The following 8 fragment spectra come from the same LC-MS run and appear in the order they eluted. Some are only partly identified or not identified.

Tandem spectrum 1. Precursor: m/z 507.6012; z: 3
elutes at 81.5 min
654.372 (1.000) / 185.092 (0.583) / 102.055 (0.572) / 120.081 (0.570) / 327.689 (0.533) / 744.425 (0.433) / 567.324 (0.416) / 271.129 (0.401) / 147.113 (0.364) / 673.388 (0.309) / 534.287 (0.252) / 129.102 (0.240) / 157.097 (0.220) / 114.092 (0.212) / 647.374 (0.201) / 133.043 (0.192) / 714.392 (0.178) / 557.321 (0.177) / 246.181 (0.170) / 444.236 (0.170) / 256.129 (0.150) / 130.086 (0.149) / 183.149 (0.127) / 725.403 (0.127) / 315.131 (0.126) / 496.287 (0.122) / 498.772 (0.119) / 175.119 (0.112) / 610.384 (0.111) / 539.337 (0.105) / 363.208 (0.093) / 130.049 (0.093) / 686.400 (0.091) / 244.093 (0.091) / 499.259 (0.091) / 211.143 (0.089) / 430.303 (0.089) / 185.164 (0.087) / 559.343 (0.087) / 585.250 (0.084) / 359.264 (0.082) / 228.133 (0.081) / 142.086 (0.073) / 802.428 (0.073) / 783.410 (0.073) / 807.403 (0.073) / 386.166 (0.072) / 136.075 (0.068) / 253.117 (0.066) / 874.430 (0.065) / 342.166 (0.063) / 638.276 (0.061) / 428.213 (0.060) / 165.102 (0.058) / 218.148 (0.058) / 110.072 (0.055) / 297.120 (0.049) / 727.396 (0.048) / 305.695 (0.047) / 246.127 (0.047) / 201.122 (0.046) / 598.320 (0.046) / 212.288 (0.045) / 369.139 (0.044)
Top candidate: REPLAFC[+57.0215]LGTSAAK
Chance of being right: 0.99
Calculated monoisotopic mass: 1519.7817 Da
Precursor error: +0.0 ppm
Backbone bonds with an ion: 7 of 13
Protein's organism: Mus musculus
Assignments:
654.372 (1.000) ? / 185.092 (0.583) ? / 102.055 (0.572) imm E / 120.081 (0.570) imm F / 327.689 (0.533) ? / 744.425 (0.433) ? / 567.324 (0.416) b5 / 271.129 (0.401) ? / 147.113 (0.364) y1 / 673.388 (0.309) ? / 534.287 (0.252) y6 / 129.102 (0.240) y1-H2O / 157.097 (0.220) ? / 114.092 (0.212) ? / 647.374 (0.201) y7 / 133.043 (0.192) imm C(cam) / 714.392 (0.178) b6 / 557.321 (0.177) ? / 246.181 (0.170) ? / 444.236 (0.170) ? / 256.129 (0.150) ? / 130.086 (0.149) y1-NH3 / 183.149 (0.127) ? / 725.403 (0.127) ? / 315.131 (0.126) ? / 496.287 (0.122) b4 / 498.772 (0.119) ? / 175.119 (0.112) ? / 610.384 (0.111) ? / 539.337 (0.105) ? / 363.208 (0.093) ? / 130.049 (0.093) ? / 686.400 (0.091) a6 / 244.093 (0.091) ? / 499.259 (0.091) ? / 211.143 (0.089) ? / 430.303 (0.089) ? / 185.164 (0.087) ? / 559.343 (0.087) ? / 585.250 (0.084) ? / 359.264 (0.082) ? / 228.133 (0.081) ? / 142.086 (0.073) ? / 802.428 (0.073) ? / 783.410 (0.073) ? / 807.403 (0.073) y8 / 386.166 (0.072) ? / 136.075 (0.068) ? / 253.117 (0.066) ? / 874.430 (0.065) b7 / 342.166 (0.063) ? / 638.276 (0.061) ? / 428.213 (0.060) ? / 165.102 (0.058) ? / 218.148 (0.058) y2 / 110.072 (0.055) ? / 297.120 (0.049) ? / 727.396 (0.048) ? / 305.695 (0.047) ? / 246.127 (0.047) ? / 201.122 (0.046) y2-NH3 / 598.320 (0.046) ? / 212.288 (0.045) ? / 369.139 (0.044) ?

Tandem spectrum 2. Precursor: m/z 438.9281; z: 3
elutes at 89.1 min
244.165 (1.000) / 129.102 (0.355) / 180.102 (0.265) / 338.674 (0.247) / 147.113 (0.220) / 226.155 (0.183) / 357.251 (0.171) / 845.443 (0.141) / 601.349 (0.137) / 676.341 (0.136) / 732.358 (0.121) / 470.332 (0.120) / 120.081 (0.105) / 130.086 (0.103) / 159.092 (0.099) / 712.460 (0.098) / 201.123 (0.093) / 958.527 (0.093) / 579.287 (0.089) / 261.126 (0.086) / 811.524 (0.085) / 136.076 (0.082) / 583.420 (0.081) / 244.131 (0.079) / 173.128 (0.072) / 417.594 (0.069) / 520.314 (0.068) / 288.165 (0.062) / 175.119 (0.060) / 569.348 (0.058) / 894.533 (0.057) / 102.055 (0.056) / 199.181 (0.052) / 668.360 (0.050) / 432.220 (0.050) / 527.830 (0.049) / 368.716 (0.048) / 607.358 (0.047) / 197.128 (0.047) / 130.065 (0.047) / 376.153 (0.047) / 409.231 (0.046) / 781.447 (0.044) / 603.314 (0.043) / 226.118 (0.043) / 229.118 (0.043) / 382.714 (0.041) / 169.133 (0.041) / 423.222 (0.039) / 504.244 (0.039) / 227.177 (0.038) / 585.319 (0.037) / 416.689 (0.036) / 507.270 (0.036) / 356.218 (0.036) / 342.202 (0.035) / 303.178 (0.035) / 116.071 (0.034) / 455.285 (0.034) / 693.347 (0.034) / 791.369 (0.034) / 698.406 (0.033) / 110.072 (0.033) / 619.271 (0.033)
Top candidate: LM[+15.9949]DKVELLLPK
Chance of being right: 0.99
Calculated monoisotopic mass: 1313.7629 Da
Precursor error: -0.3 ppm
Backbone bonds with an ion: 10 of 10
Protein's organism: Mus musculus
Assignments:
244.165 (1.000) y2 / 129.102 (0.355) y1-H2O / 180.102 (0.265) ? / 338.674 (0.247) ? / 147.113 (0.220) y1 / 226.155 (0.183) y2-H2O / 357.251 (0.171) y3 / 845.443 (0.141) b7 / 601.349 (0.137) y10++ / 676.341 (0.136) ? / 732.358 (0.121) b6 / 470.332 (0.120) y4 / 120.081 (0.105) ? / 130.086 (0.103) y1-NH3 / 159.092 (0.099) ? / 712.460 (0.098) y6 / 201.123 (0.093) int(VE-CO) / 958.527 (0.093) b8 / 579.287 (0.089) ? / 261.126 (0.086) b2 / 811.524 (0.085) y7 / 136.076 (0.082) ? / 583.420 (0.081) y5 / 244.131 (0.079) int(DK) / 173.128 (0.072) ? / 417.594 (0.069) parent-CH4SO+++ / 520.314 (0.068) ? / 288.165 (0.062) ? / 175.119 (0.060) ? / 569.348 (0.058) y10-CH4SO++ / 894.533 (0.057) b8-CH4SO / 102.055 (0.056) imm E / 199.181 (0.052) int(LL-CO) / 668.360 (0.050) b6-CH4SO / 432.220 (0.050) ? / 527.830 (0.049) y9++ / 368.716 (0.048) ? / 607.358 (0.047) ? / 197.128 (0.047) b2-CH4SO / 130.065 (0.047) ? / 376.153 (0.047) b3 / 409.231 (0.046) ? / 781.447 (0.044) b7-CH4SO / 603.314 (0.043) b5 / 226.118 (0.043) ? / 229.118 (0.043) int(VE) / 382.714 (0.041) ? / 169.133 (0.041) ? / 423.222 (0.039) b7++ / 504.244 (0.039) b4 / 227.177 (0.038) int(LL) / 585.319 (0.037) ? / 416.689 (0.036) ? / 507.270 (0.036) ? / 356.218 (0.036) int(ELL) / 342.202 (0.035) int(VEL) / 303.178 (0.035) ? / 116.071 (0.034) ? / 455.285 (0.034) int(VELL) / 693.347 (0.034) ? / 791.369 (0.034) ? / 698.406 (0.033) ? / 110.072 (0.033) ? / 619.271 (0.033) ?

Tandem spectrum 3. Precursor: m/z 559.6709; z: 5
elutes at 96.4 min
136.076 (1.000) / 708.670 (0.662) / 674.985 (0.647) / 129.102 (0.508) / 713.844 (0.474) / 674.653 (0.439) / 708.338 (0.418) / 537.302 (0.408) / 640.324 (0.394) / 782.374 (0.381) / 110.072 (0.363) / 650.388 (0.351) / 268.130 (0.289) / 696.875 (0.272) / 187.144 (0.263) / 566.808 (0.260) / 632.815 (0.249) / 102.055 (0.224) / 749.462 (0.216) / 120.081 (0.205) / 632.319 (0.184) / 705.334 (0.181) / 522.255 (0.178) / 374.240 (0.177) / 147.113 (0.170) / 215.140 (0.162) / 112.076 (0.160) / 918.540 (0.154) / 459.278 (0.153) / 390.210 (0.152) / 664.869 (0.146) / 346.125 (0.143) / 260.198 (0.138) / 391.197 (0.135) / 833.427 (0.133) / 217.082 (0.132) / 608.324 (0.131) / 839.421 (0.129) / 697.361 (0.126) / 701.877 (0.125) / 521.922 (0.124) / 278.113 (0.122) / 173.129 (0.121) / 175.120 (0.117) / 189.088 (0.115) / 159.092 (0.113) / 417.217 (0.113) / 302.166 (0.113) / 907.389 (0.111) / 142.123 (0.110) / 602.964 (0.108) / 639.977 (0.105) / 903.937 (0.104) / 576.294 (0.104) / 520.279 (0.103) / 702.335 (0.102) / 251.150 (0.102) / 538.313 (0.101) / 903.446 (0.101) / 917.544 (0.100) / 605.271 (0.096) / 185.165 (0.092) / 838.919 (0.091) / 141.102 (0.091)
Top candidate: YDKIEDM[+15.9949]AM[+15.9949]MTHLHEPAVLYNLK
Chance of being right: 0.35
Runners-up: YDKIEDM[+15.9949]AMM[+15.9949]THLHEPAVLYNLK, probability 0.30; YDKIEDMAM[+15.9949]M[+15.9949]THLHEPAVLYNLK, probability 0.25
Assignments under the best match:
136.076 (1.000) imm Y / 708.670 (0.662) ? / 674.985 (0.647) ? / 129.102 (0.508) y1-H2O / 713.844 (0.474) ? / 674.653 (0.439) ? / 708.338 (0.418) ? / 537.302 (0.408) y4 / 640.324 (0.394) ? / 782.374 (0.381) ? / 110.072 (0.363) imm H / 650.388 (0.351) y5 / 268.130 (0.289) ? / 696.875 (0.272) ? / 187.144 (0.263) ? / 566.808 (0.260) ? / 632.815 (0.249) ? / 102.055 (0.224) imm E / 749.462 (0.216) y6 / 120.081 (0.205) ? / 632.319 (0.184) ? / 705.334 (0.181) ? / 522.255 (0.178) ? / 374.240 (0.177) y3 / 147.113 (0.170) y1 / 215.140 (0.162) ? / 112.076 (0.160) ? / 918.540 (0.154) ? / 459.278 (0.153) y8++ / 390.210 (0.152) ? / 664.869 (0.146) ? / 346.125 (0.143) ? / 260.198 (0.138) y2 / 391.197 (0.135) int(LYN) / 833.427 (0.133) ? / 217.082 (0.132) ? / 608.324 (0.131) ? / 839.421 (0.129) y21+++ / 697.361 (0.126) ? / 701.877 (0.125) ? / 521.922 (0.124) ? / 278.113 (0.122) ? / 173.129 (0.121) ? / 175.120 (0.117) ? / 189.088 (0.115) ? / 159.092 (0.113) ? / 417.217 (0.113) ? / 302.166 (0.113) ? / 907.389 (0.111) ? / 142.123 (0.110) ? / 602.964 (0.108) ? / 639.977 (0.105) ? / 903.937 (0.104) ? / 576.294 (0.104) ? / 520.279 (0.103) b4 / 702.335 (0.102) ? / 251.150 (0.102) ? / 538.313 (0.101) ? / 903.446 (0.101) ? / 917.544 (0.100) y8 / 605.271 (0.096) ? / 185.165 (0.092) ? / 838.919 (0.091) ? / 141.102 (0.091) ?

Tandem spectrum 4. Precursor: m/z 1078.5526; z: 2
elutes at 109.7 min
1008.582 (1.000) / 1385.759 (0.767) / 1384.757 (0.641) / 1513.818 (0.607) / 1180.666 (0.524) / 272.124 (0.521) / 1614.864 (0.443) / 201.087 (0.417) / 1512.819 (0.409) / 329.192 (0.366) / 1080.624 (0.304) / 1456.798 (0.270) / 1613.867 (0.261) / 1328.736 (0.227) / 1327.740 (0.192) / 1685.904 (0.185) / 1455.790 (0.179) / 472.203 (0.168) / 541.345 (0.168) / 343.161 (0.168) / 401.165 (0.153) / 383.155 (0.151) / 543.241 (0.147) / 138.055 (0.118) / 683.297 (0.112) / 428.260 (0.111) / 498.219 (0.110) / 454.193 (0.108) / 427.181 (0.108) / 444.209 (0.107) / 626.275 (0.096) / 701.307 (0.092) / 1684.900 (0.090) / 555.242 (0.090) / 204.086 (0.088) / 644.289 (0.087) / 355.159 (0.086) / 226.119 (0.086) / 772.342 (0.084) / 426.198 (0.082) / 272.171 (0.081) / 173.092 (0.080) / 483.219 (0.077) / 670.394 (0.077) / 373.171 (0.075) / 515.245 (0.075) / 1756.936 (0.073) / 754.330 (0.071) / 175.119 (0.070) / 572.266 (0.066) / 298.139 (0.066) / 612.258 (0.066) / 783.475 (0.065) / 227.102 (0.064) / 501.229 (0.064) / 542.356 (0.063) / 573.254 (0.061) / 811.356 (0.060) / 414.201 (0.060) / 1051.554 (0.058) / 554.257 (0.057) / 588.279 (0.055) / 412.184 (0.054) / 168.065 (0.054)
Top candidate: AEAEAATGAGFTAPQIELVGPR
Chance of being right: 0.50
Runners-up: AEAEAATGAGFTAPQLELVGPR, probability 0.50
Assignments under the best match:
1008.582 (1.000) y9 / 1385.759 (0.767) y13 iso1 / 1384.757 (0.641) y13 / 1513.818 (0.607) y15 iso1 / 1180.666 (0.524) y11 / 272.124 (0.521) b3 / 1614.864 (0.443) y16 iso1 / 201.087 (0.417) b2 / 1512.819 (0.409) y15 / 329.192 (0.366) y3 / 1080.624 (0.304) ? / 1456.798 (0.270) y14 iso1 / 1613.867 (0.261) y16 / 1328.736 (0.227) y12 iso1 / 1327.740 (0.192) y12 / 1685.904 (0.185) ? / 1455.790 (0.179) y14 / 472.203 (0.168) b5 / 541.345 (0.168) y5 / 343.161 (0.168) int(AEAA) / 401.165 (0.153) b4 / 383.155 (0.151) b4-H2O / 543.241 (0.147) b6 / 138.055 (0.118) ? / 683.297 (0.112) b8-H2O / 428.260 (0.111) y4 / 498.219 (0.110) ? / 454.193 (0.108) b5-H2O / 427.181 (0.108) ? / 444.209 (0.107) a5 / 626.275 (0.096) b7-H2O / 701.307 (0.092) b8 / 1684.900 (0.090) y17 / 555.242 (0.090) ? / 204.086 (0.088) ? / 644.289 (0.087) b7 / 355.159 (0.086) ? / 226.119 (0.086) int(PQ) / 772.342 (0.084) b9 / 426.198 (0.082) ? / 272.171 (0.081) y2 / 173.092 (0.080) a2 / 483.219 (0.077) ? / 670.394 (0.077) y6 / 373.171 (0.075) a4 / 515.245 (0.075) a6 / 1756.936 (0.073) ? / 754.330 (0.071) b9-H2O / 175.119 (0.070) y1 / 572.266 (0.066) ? / 298.139 (0.066) ? / 612.258 (0.066) ? / 783.475 (0.065) y7 / 227.102 (0.064) ? / 501.229 (0.064) ? / 542.356 (0.063) ? / 573.254 (0.061) ? / 811.356 (0.060) b10-H2O / 414.201 (0.060) ? / 1051.554 (0.058) ? / 554.257 (0.057) ? / 588.279 (0.055) ? / 412.184 (0.054) ? / 168.065 (0.054) ?

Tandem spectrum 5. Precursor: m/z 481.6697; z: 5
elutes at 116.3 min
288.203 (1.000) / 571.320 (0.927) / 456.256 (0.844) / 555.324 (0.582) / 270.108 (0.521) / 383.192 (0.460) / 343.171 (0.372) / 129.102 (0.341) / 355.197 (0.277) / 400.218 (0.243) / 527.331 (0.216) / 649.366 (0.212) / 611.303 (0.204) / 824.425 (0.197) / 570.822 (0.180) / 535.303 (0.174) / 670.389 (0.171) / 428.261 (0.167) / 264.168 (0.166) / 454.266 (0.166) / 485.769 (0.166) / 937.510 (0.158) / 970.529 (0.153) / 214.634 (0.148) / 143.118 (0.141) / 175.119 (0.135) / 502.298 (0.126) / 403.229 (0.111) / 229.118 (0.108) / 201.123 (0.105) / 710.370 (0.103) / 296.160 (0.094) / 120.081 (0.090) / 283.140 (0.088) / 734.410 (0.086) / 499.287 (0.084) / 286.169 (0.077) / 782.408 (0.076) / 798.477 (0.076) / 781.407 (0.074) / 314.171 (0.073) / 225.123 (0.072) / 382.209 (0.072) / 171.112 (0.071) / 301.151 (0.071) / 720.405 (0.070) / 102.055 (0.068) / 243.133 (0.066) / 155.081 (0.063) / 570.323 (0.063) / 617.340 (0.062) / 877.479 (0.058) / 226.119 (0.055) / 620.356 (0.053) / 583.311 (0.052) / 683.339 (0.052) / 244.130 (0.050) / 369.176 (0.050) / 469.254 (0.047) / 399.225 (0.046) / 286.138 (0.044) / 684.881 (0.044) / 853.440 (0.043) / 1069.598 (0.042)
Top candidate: ARDIVPGDIVEVAVGDKVPADIR
Chance of being right: 0.50
Runners-up: ARDIVPGDIVEVAVGDKVPADLR, probability 0.50
Assignments under the best match:
288.203 (1.000) y2 / 571.320 (0.927) y5 / 456.256 (0.844) b4 / 555.324 (0.582) b5 / 270.108 (0.521) int(PGD) / 383.192 (0.460) int(PGDI) / 343.171 (0.372) b3 / 129.102 (0.341) ? / 355.197 (0.277) ? / 400.218 (0.243) int(VGDK) / 527.331 (0.216) a5 / 649.366 (0.212) ? / 611.303 (0.204) int(PGDIVE) / 824.425 (0.197) b8 / 570.822 (0.180) y11++ / 535.303 (0.174) y10++ / 670.389 (0.171) y6 / 428.261 (0.167) a4 / 264.168 (0.166) ? / 454.266 (0.166) ? / 485.769 (0.166) y9++ / 937.510 (0.158) b9 / 970.529 (0.153) y9 / 214.634 (0.148) ? / 143.118 (0.141) int(VA-CO) / 175.119 (0.135) y1 / 502.298 (0.126) ? / 403.229 (0.111) y3 / 229.118 (0.108) int(DI) / 201.123 (0.105) int(DI-CO) / 710.370 (0.103) ? / 296.160 (0.094) ? / 120.081 (0.090) ? / 283.140 (0.088) ? / 734.410 (0.086) y14++ / 499.287 (0.084) ? / 286.169 (0.077) ? / 782.408 (0.076) ? / 798.477 (0.076) y7 / 781.407 (0.074) ? / 314.171 (0.073) ? / 225.123 (0.072) ? / 382.209 (0.072) ? / 171.112 (0.071) int(VA) / 301.151 (0.071) int(GDK) / 720.405 (0.070) ? / 102.055 (0.068) imm E / 243.133 (0.066) ? / 155.081 (0.063) int(PG) / 570.323 (0.063) ? / 617.340 (0.062) y18+++ / 877.479 (0.058) ? / 226.119 (0.055) ? / 620.356 (0.053) y12++ / 583.311 (0.052) b11++ / 683.339 (0.052) ? / 244.130 (0.050) int(DK) / 369.176 (0.050) int(VPGD) / 469.254 (0.047) b9++ / 399.225 (0.046) int(VEVA) / 286.138 (0.044) int(GDI) / 684.881 (0.044) y13++ / 853.440 (0.043) ? / 1069.598 (0.042) y10

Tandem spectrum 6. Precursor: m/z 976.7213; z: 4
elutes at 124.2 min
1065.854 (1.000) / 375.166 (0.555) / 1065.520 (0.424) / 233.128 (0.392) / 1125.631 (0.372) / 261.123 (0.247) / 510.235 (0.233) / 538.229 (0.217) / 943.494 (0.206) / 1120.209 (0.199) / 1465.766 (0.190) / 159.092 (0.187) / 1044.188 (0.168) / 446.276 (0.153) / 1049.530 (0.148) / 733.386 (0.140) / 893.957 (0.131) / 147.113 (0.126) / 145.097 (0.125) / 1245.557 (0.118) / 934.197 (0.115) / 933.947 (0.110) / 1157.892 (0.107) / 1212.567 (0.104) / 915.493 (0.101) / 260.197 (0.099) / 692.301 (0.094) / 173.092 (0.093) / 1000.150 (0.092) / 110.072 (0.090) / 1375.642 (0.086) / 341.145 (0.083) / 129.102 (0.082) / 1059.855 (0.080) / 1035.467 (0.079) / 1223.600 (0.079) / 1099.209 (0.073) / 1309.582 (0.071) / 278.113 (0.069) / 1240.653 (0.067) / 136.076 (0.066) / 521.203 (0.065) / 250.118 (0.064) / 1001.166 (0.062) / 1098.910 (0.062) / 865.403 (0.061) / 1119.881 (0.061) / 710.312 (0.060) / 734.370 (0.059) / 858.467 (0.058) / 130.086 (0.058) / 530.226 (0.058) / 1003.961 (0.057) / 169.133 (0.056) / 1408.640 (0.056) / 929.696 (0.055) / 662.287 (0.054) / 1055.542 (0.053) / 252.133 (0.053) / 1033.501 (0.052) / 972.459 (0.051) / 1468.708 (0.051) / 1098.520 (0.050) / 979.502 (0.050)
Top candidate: ATPYNYPVPVRDDGNM[+15.9949]PDVPSHPQDPLGPSLDWLK
Chance of being right: 0.90
Calculated monoisotopic mass: 3902.8574 Da
Precursor error: -0.3 ppm
Backbone bonds with an ion: 16 of 34
Protein's organism: Mus musculus
Assignments:
1065.854 (1.000) y29+++ iso1 / 375.166 (0.555) int(PYN) / 1065.520 (0.424) y29+++ / 233.128 (0.392) int(PY-CO) / 1125.631 (0.372) y10 / 261.123 (0.247) int(PY) / 510.235 (0.233) ? / 538.229 (0.217) int(PYNY) / 943.494 (0.206) y17++ / 1120.209 (0.199) y30+++ iso1 / 1465.766 (0.190) y13 / 159.092 (0.187) imm W / 1044.188 (0.168) ? / 446.276 (0.153) y3 / 1049.530 (0.148) y19++ / 733.386 (0.140) y13++ / 893.957 (0.131) y16++ / 147.113 (0.126) y1 / 145.097 (0.125) a2 / 1245.557 (0.118) ? / 934.197 (0.115) ? / 933.947 (0.110) ? / 1157.892 (0.107) y31+++ / 1212.567 (0.104) ? / 915.493 (0.101) y8 / 260.197 (0.099) y2 / 692.301 (0.094) b6-H2O / 173.092 (0.093) b2 / 1000.150 (0.092) y27+++ / 110.072 (0.090) imm H / 1375.642 (0.086) ? / 341.145 (0.083) int(PQD) / 129.102 (0.082) y1-H2O / 1059.855 (0.080) ? / 1035.467 (0.079) ? / 1223.600 (0.079) ? / 1099.209 (0.073) ? / 1309.582 (0.071) ? / 278.113 (0.069) int(YN) / 1240.653 (0.067) y11 / 136.076 (0.066) imm Y / 521.203 (0.065) ? / 250.118 (0.064) int(YN-CO) / 1001.166 (0.062) ? / 1098.910 (0.062) ? / 865.403 (0.061) ? / 1119.881 (0.061) y30+++ / 710.312 (0.060) b6 / 734.370 (0.059) ? / 858.467 (0.058) y7 / 130.086 (0.058) y1-NH3 / 530.226 (0.058) b5-NH3 / 1003.961 (0.057) ? / 169.133 (0.056) ? / 1408.640 (0.056) ? / 929.696 (0.055) ? / 662.287 (0.054) int(PSHPQD) / 1055.542 (0.053) ? / 252.133 (0.053) b3-H2O / 1033.501 (0.052) ? / 972.459 (0.051) parent-NH3++++ / 1468.708 (0.051) ? / 1098.520 (0.050) ? / 979.502 (0.050) ?

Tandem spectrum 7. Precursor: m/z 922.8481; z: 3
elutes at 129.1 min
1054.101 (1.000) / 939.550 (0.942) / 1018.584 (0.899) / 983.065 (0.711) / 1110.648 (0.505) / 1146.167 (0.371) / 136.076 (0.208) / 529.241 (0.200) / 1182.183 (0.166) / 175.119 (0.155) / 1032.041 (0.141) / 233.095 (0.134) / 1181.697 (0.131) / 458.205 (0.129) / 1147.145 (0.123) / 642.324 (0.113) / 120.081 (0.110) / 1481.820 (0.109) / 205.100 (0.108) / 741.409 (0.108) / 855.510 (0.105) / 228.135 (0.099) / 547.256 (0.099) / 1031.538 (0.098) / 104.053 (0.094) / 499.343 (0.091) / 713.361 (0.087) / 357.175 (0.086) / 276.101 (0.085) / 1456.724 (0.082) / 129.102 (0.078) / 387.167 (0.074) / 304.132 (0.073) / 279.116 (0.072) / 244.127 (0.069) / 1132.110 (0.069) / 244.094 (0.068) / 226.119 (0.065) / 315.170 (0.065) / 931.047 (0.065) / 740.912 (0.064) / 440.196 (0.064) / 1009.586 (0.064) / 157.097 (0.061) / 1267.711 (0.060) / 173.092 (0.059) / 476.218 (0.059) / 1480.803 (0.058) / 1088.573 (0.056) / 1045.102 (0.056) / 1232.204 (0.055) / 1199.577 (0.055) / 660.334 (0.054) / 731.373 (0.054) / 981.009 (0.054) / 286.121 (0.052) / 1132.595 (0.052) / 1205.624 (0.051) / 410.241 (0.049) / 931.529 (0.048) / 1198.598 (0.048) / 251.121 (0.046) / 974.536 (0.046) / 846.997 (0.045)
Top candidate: TMATAALAASPAPVSNLQVQVLTSLRR
Chance of being right: 0.90
Calculated monoisotopic mass: 2765.5222 Da
Precursor error: +0.1 ppm
Backbone bonds with an ion: 11 of 26
Assignments:
1054.101 (1.000) y20++ / 939.550 (0.942) y17++ / 1018.584 (0.899) y19++ / 983.065 (0.711) y18++ / 1110.648 (0.505) y21++ / 1146.167 (0.371) y22++ / 136.076 (0.208) ? / 529.241 (0.200) b6-H2O / 1182.183 (0.166) ? / 175.119 (0.155) y1 / 1032.041 (0.141) ? / 233.095 (0.134) b2 / 1181.697 (0.131) y23++ / 458.205 (0.129) b5-H2O / 1147.145 (0.123) ? / 642.324 (0.113) b7-H2O / 120.081 (0.110) ? / 1481.820 (0.109) ? / 205.100 (0.108) a2 / 741.409 (0.108) ? / 855.510 (0.105) y15++ / 228.135 (0.099) int(NL) / 547.256 (0.099) b6 / 1031.538 (0.098) ? / 104.053 (0.094) imm M / 499.343 (0.091) ? / 713.361 (0.087) b8-H2O / 357.175 (0.086) ? / 276.101 (0.085) ? / 1456.724 (0.082) ? / 129.102 (0.078) ? / 387.167 (0.074) b4-H2O / 304.132 (0.073) b3 / 279.116 (0.072) ? / 244.127 (0.069) int(ATA) / 1132.110 (0.069) ? / 244.094 (0.068) ? / 226.119 (0.065) int(ATA-H2O) / 315.170 (0.065) ? / 931.047 (0.065) y17-NH3++ / 740.912 (0.064) ? / 440.196 (0.064) ? / 1009.586 (0.064) y19-H2O++ / 157.097 (0.061) ? / 1267.711 (0.060) y25++ / 173.092 (0.059) int(AT) / 476.218 (0.059) b5 / 1480.803 (0.058) ? / 1088.573 (0.056) ? / 1045.102 (0.056) y20-H2O++ / 1232.204 (0.055) y24++ / 1199.577 (0.055) ? / 660.334 (0.054) b7 / 731.373 (0.054) b8 / 981.009 (0.054) ? / 286.121 (0.052) b3-H2O / 1132.595 (0.052) ? / 1205.624 (0.051) ? / 410.241 (0.049) ? / 931.529 (0.048) ? / 1198.598 (0.048) ? / 251.121 (0.046) ? / 974.536 (0.046) ? / 846.997 (0.045) y15-NH3++

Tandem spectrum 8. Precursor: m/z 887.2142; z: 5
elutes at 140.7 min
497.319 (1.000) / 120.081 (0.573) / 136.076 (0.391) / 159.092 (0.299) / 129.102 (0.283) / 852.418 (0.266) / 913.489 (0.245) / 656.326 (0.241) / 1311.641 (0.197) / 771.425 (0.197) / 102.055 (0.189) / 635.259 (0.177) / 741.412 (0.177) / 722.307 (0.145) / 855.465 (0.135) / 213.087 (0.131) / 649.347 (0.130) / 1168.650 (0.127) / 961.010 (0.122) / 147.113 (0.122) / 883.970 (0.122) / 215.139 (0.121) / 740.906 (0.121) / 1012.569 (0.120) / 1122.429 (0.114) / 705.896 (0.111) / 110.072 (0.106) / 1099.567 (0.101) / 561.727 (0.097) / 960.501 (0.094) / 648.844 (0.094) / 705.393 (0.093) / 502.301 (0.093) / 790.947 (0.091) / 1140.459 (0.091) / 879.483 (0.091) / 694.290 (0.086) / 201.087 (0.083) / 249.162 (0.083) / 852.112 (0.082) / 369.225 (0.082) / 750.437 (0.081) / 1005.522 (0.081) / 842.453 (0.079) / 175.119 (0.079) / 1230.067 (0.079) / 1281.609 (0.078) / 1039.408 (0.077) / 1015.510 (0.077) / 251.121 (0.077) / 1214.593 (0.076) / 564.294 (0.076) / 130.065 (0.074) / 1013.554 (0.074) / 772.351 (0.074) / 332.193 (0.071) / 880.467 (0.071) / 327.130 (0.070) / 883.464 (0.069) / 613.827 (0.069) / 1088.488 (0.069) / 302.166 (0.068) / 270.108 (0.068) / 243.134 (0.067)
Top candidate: LKPESM[+15.9949]YETWEDDLDGIHIVAFAEEADPDGYEFLETLK
Chance of being right: 0.60
Runners-up: another sequence or form, probability 0.40
Assignments:
497.319 (1.000) ? / 120.081 (0.573) imm F / 136.076 (0.391) imm Y / 159.092 (0.299) imm W / 129.102 (0.283) y1-H2O / 852.418 (0.266) ? / 913.489 (0.245) ? / 656.326 (0.241) y11++ / 1311.641 (0.197) y11 / 771.425 (0.197) ? / 102.055 (0.189) imm E / 635.259 (0.177) ? / 741.412 (0.177) ? / 722.307 (0.145) ? / 855.465 (0.135) ? / 213.087 (0.131) ? / 649.347 (0.130) ? / 1168.650 (0.127) ? / 961.010 (0.122) ? / 147.113 (0.122) y1 / 883.970 (0.122) ? / 215.139 (0.121) ? / 740.906 (0.121) ? / 1012.569 (0.120) ? / 1122.429 (0.114) ? / 705.896 (0.111) ? / 110.072 (0.106) imm H / 1099.567 (0.101) y9 / 561.727 (0.097) ? / 960.501 (0.094) ? / 648.844 (0.094) ? / 705.393 (0.093) ? / 502.301 (0.093) ? / 790.947 (0.091) ? / 1140.459 (0.091) ? / 879.483 (0.091) y7 / 694.290 (0.086) ? / 201.087 (0.083) ? / 249.162 (0.083) ? / 852.112 (0.082) ? / 369.225 (0.082) ? / 750.437 (0.081) y6 / 1005.522 (0.081) ? / 842.453 (0.079) ? / 175.119 (0.079) ? / 1230.067 (0.079) b21++ / 1281.609 (0.078) ? / 1039.408 (0.077) ? / 1015.510 (0.077) ? / 251.121 (0.077) ? / 1214.593 (0.076) y10 / 564.294 (0.076) ? / 130.065 (0.074) ? / 1013.554 (0.074) ? / 772.351 (0.074) ? / 332.193 (0.071) ? / 880.467 (0.071) ? / 327.130 (0.070) ? / 883.464 (0.069) ? / 613.827 (0.069) ? / 1088.488 (0.069) b18++ / 302.166 (0.068) ? / 270.108 (0.068) int(PDG) / 243.134 (0.067) ?

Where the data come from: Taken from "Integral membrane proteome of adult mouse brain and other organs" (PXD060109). Sample: Mus musculus. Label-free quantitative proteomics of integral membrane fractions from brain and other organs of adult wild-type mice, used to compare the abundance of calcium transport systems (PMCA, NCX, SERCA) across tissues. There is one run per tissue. Recorded for this sample: genotype: wild type; material: skeletal muscle; extract: integral membrane fraction (carbonate-extracted); time: adult. The proteins underwent trypsin digestion.